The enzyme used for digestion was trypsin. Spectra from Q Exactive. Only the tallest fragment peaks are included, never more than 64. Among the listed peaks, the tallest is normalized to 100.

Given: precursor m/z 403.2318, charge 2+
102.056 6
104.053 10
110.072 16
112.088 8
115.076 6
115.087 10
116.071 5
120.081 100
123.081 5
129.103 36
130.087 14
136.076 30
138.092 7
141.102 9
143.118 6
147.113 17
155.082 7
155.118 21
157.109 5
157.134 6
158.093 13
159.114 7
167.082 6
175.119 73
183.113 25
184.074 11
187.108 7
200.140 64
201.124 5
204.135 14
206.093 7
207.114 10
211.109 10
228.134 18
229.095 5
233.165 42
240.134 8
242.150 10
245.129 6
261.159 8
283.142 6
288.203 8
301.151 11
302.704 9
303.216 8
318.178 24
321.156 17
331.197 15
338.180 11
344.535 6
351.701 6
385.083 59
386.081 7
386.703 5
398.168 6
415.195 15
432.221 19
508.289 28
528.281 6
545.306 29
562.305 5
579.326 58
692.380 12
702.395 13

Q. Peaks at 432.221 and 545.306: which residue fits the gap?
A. The gap is 113.085, which matches leucine or isoleucine (L/I), residue mass 113.084.

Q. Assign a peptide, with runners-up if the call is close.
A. LFLNNGK
Probability: 99%

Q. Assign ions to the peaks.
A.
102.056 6 ?
104.053 10 ?
110.072 16 ?
112.088 8 ?
115.076 6 ?
115.087 10 ?
116.071 5 ?
120.081 100 F immonium
123.081 5 ?
129.103 36 y1-H2O
130.087 14 y1-NH3
136.076 30 ?
138.092 7 ?
141.102 9 ?
143.118 6 ?
147.113 17 y1
155.082 7 ?
155.118 21 ?
157.109 5 ?
157.134 6 ?
158.093 13 ?
159.114 7 ?
167.082 6 ?
175.119 73 ?
183.113 25 ?
184.074 11 ?
187.108 7 y2-NH3
200.140 64 ?
201.124 5 ?
204.135 14 y2
206.093 7 ?
207.114 10 ?
211.109 10 ?
228.134 18 ?
229.095 5 ?
233.165 42 a2
240.134 8 ?
242.150 10 ?
245.129 6 ?
261.159 8 b2
283.142 6 ?
288.203 8 ?
301.151 11 y3-NH3
302.704 9 ?
303.216 8 ?
318.178 24 y3
321.156 17 ?
331.197 15 ?
338.180 11 y6-NH3 2+
344.535 6 ?
351.701 6 ?
385.083 59 ?
386.081 7 ?
386.703 5 ?
398.168 6 ?
415.195 15 y4-NH3
432.221 19 y4
508.289 28 ?
528.281 6 y5-NH3
545.306 29 y5
562.305 5 ?
579.326 58 ?
692.380 12 y6
702.395 13 ?

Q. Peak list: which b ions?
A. b2.

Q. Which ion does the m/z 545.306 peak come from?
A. m/z 545.306: y5, the last 5 residues (LNNGK), charge 1+.